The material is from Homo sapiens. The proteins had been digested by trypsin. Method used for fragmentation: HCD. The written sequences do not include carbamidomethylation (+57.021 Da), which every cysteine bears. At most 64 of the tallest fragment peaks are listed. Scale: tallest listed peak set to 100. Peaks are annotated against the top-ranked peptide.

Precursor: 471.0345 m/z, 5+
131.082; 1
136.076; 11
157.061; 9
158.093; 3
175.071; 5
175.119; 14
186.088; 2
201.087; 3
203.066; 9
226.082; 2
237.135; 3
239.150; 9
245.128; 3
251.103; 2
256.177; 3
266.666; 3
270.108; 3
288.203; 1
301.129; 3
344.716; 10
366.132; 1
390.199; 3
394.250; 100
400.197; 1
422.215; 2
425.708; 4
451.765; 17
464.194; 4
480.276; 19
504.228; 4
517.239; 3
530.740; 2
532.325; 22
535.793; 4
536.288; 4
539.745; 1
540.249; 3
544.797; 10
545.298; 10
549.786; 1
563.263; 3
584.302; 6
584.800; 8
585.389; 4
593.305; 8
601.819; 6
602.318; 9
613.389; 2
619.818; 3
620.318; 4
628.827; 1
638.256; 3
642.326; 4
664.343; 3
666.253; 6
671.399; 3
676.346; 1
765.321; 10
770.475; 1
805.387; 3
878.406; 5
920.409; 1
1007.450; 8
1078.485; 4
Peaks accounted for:
ion	m/z
y_1 +R	175.12
y_2 +I	288.20
y_4 +PF	532.33
y_4²⁺	266.67
y_5²⁺ +R	344.72
y_6²⁺ +V	394.25
y_7²⁺ +D	451.77
y_8²⁺ +G	480.28
y_9²⁺ +E	544.80
y_10²⁺ +N	601.82
b_2 +SD	203.07
b_3 +Y	366.13
b_5 +YH	666.25
b_6 +V	765.32
b_7 +L	878.41
b_8 +E	1007.45
b_8²⁺	504.23
b_9 +A	1078.49
b_9²⁺	539.75
y_1-NH3	158.09
y_5-NH3	671.40
y_6-NH3	770.48
y_9-H2O²⁺	535.79
y_9-NH3²⁺	536.29
y_10-NH3²⁺	593.31
y_11-NH3²⁺	628.83
y_12-NH3²⁺	664.34
b_9-H2O²⁺	530.74
a_2	175.07
a_5	638.26
int(AN)	186.09
int(EA)	201.09
int(HV)	237.14
int(PF)	245.13
int(VR)	256.18
int(YH)	301.13
int(YHV)	400.20
int(YYH)	464.19
int(YYHV)	563.26
imm(Y)	136.08
y_9²⁺+i	545.30
Assignment: SDYYHVLEAANEGDVRPFIR
ID confidence: 0.99
Modified residues: none
Theoretical neutral mass: 2350.1342 Da
Share of listed intensity explained: 79%
Protein match: Protein adenylyltransferase FICD (FICD, Q9BVA6)
Position in protein: 397-416